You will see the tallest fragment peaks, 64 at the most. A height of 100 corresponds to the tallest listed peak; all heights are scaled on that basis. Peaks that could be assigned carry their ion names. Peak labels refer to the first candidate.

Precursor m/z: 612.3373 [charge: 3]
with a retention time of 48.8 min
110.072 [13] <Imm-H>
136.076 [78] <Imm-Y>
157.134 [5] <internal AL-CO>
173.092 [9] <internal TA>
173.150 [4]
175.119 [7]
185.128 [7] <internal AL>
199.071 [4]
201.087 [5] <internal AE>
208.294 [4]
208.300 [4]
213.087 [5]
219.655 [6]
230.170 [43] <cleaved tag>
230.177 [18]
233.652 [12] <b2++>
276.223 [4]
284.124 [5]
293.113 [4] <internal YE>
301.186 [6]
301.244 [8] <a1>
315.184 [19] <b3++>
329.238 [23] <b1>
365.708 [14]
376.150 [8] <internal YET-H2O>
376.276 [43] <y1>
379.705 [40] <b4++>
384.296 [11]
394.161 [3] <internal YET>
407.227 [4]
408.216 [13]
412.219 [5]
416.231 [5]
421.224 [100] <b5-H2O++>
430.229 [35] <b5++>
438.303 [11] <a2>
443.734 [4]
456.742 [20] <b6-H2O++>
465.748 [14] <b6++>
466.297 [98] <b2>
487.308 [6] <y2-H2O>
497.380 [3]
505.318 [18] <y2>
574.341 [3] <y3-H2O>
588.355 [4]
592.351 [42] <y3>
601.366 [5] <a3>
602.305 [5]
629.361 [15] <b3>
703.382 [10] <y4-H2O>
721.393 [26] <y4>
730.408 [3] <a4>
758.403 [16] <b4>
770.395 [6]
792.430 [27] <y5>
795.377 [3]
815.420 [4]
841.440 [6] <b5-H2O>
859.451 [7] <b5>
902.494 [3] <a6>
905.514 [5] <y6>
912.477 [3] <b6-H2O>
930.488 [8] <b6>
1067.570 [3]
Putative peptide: [+229.1629]-VHYETALAESEK[+229.1629]
Certainty: 99%
PTMs: a TMT 6/10/11-plex tag on the N-terminus and a TMT 6/10/11-plex tag on K12 | Molecular formula: C76[13C]8H133N17[15N]2O26 | Monoisotopic mass: 1833.9878 Da | Matched intensity: 84% | Backbone bonds with an ion: 11 of 11 | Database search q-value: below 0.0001 | Protein's organism: Homo sapiens | Neutral mass: 1833.990 Da

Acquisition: Origin (species): Homo sapiens. Sample conditions: run type: fraction series; material: cells; fraction: 2. Cleaved with trypsin. The instrument in this experiment was Q Exactive HF; ions were fragmented by HCD.